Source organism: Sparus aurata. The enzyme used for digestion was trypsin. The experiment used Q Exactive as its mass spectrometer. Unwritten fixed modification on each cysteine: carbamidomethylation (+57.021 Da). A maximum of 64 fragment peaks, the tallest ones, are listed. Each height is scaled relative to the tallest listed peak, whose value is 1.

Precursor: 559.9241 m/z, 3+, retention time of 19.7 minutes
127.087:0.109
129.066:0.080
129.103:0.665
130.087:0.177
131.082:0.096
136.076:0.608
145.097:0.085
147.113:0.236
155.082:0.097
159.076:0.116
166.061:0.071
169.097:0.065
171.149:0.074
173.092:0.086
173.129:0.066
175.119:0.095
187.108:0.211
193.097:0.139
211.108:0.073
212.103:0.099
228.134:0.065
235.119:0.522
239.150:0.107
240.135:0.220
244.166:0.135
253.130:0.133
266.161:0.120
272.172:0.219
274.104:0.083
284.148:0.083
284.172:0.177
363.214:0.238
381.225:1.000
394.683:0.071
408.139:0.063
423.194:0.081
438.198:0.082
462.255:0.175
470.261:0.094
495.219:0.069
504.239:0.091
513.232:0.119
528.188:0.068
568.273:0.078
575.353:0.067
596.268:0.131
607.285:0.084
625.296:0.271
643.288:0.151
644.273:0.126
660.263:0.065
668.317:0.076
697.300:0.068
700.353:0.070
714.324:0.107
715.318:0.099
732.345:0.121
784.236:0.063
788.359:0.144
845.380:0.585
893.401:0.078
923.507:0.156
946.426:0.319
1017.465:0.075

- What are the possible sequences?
  1. QKTDGMATGYEDPHK, 0.99

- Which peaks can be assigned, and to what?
  * 129.103 = y1-H2O
* 130.087 = y1-NH3
* 131.082 = internal TG-CO
* 136.076 = Imm-Y
* 145.097 = internal AT-CO
* 147.113 = y1
* 155.082 = internal AT-H2O
* 159.076 = internal TG
* 173.092 = internal AT
* 235.119 = internal PH
* 239.150 = b2-H2O
* 240.135 = b2-NH3
* 266.161 = y2-H2O
* 274.104 = internal TDG
* 284.172 = y2
* 363.214 = y3-H2O
* 381.225 = y3
* 394.683 = y6^2
* 408.139 = internal YED
* 423.194 = y7^2
* 513.232 = b5-NH3
* 607.285 = y5-H2O
* 625.296 = y5
* 643.288 = b6-H2O
* 644.273 = b6-NH3
* 714.324 = b7-H2O
* 788.359 = y6
* 845.380 = y7
* 946.426 = y8
* 1017.465 = y9

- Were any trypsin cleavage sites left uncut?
  The missed-cleavage count is 1, with no cut after K2.

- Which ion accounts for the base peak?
  Assignment for m/z 381.225: y3, i.e. the last 3 residues (PHK), charge 1+.

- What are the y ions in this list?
  y1, y2, y3, y5, y6, y7, y8 and y9.